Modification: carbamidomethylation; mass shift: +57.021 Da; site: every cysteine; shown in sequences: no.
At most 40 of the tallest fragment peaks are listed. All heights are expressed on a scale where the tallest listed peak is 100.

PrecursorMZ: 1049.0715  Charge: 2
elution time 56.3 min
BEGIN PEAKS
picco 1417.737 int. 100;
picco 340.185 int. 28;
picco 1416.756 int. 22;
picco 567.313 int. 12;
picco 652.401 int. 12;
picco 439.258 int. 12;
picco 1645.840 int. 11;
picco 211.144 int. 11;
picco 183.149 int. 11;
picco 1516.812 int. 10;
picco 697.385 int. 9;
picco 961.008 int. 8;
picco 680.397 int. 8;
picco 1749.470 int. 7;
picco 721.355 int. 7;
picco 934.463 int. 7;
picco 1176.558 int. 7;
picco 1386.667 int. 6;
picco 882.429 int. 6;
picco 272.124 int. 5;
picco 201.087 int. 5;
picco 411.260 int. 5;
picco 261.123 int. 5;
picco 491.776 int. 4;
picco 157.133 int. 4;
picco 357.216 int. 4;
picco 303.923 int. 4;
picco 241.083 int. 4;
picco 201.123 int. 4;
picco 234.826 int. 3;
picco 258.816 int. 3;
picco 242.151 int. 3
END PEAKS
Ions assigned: no assignments
Top hit: no reliable match

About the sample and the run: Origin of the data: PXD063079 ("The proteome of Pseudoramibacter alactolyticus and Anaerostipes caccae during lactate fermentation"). The study covers Anaerostipes caccae and Pseudoramibacter alactolyticus. Sample conditions: material: cells; time: mid-exponential phase. The proteins were cleaved with trypsin. Spectra were recorded on Q Exactive using HCD fragmentation.